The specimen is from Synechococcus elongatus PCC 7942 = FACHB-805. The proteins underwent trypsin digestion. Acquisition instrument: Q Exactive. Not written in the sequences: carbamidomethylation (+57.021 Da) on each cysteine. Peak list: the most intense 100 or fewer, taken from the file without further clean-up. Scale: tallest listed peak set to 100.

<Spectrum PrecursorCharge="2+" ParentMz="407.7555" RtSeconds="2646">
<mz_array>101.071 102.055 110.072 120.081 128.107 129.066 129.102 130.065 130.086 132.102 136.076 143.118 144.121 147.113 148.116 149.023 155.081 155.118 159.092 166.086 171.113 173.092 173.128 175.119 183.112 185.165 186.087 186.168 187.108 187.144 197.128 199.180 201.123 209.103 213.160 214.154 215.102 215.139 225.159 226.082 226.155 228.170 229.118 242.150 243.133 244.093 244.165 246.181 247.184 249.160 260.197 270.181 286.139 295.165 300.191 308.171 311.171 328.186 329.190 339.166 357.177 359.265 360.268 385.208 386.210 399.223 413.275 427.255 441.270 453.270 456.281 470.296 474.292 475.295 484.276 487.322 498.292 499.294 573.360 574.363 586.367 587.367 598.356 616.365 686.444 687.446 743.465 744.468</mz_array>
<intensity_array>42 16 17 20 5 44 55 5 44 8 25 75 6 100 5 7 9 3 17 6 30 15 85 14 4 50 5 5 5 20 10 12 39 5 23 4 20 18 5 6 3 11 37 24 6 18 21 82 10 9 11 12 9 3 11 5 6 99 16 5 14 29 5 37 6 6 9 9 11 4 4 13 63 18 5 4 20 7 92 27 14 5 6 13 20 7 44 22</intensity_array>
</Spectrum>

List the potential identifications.
AGLVDIVK [99%]

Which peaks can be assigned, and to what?
a2 = 101.071, b2 = 129.066, y1-H2O = 129.102, y1-NH3 = 130.086, y1 = 147.113, y1+i = 148.116, a3 = 214.154, y2-H2O = 228.170, b3 = 242.150, y2 = 246.181, y2+i = 247.184, internal GLV = 270.181, internal LVD = 328.186, internal LVD+i = 329.190, y3 = 359.265, y3+i = 360.268, internal GLVD = 385.208, internal GLVD+i = 386.210, internal VDIV = 427.255, internal LVDI = 441.270, y4-H2O = 456.281, y4 = 474.292, y4+i = 475.295, y5 = 573.360, y5+i = 574.363, y6 = 686.444, y6+i = 687.446, y7 = 743.465, y7+i = 744.468

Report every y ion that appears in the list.
y1, y2, y3, y4, y5, y6 and y7.

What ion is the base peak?
The peak at m/z 147.113 is assigned to y1, which represents the last residue (K), charge 1+.

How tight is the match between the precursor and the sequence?
Calculated m/z 407.7553 implies an error of +0.5 ppm.